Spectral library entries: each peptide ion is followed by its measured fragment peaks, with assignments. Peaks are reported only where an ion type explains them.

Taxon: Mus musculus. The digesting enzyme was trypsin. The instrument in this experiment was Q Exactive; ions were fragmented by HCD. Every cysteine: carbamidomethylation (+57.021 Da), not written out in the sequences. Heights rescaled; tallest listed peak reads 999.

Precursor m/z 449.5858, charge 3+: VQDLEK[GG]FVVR
101.07	49	Q immonium
102.06	132	E immonium
120.08	727	F immonium
175.12	443	y1
201.12	346	internal-DL-CO
211.11	210	b2-NH3
228.13	370	b2
229.12	135	internal-DL
244.09	97	internal-QD
257.16	50	y2-NH3
274.19	408	y2
343.16	211	b3
356.23	40	y3-NH3
372.19	48	internal-EK[GG]
373.25	593	y3
381.73	60	y5++
390.21	39	internal-K[GG]F
437.25	125	y6-H2O++
446.26	39	y6++
503.29	177	y4-NH3
520.32	999	y4
585.28	37	b5
615.33	202	y9-H2O++
762.46	209	y5
891.51	249	y6
1004.59	39	y7
Reliability: very high, 99%

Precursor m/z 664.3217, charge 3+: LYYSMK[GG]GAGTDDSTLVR
175.12	186	y1
249.16	999	a2
251.10	39	internal-YS
274.19	32	y2
277.15	319	b2
299.14	35	internal-YY-CO
300.17	40	internal-K[GG]G
327.13	31	internal-YY
371.20	114	internal-K[GG]GA
374.19	48	internal-MK[GG]
387.27	34	y3
396.16	25	internal-YYS-H2O
414.16	29	internal-YYS
461.22	214	internal-SMK[GG]
488.32	49	y4
575.35	272	y5
624.28	93	internal-YSMK[GG]
667.34	311	y12++
690.38	153	y6
732.86	100	y13++
776.37	44	y14++
805.40	237	y7
857.91	144	y15++
906.44	114	y8
963.47	444	y9
1034.52	181	y10
1073.52	127	y11-H2O
1091.53	858	y11
1333.66	93	y12
Reliability: very high, 99%

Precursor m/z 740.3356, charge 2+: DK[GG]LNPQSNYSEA
102.06	107	E immonium
136.08	506	Y immonium
189.09	129	internal-SE-CO
199.07	106	internal-SE-H2O
201.09	999	y2-H2O
202.08	113	internal-SN
217.08	591	internal-SE
226.12	158	internal-PQ
278.11	172	internal-NY
306.13	101	y3
358.17	320	b2
471.26	598	b3
568.27	323	b4-NH3
585.30	450	b4
590.26	394	internal-PQSNY
677.29	119	internal-PQSNYS
810.41	141	b6
895.38	595	y8
1011.48	372	b8
Reliability: very high, 99%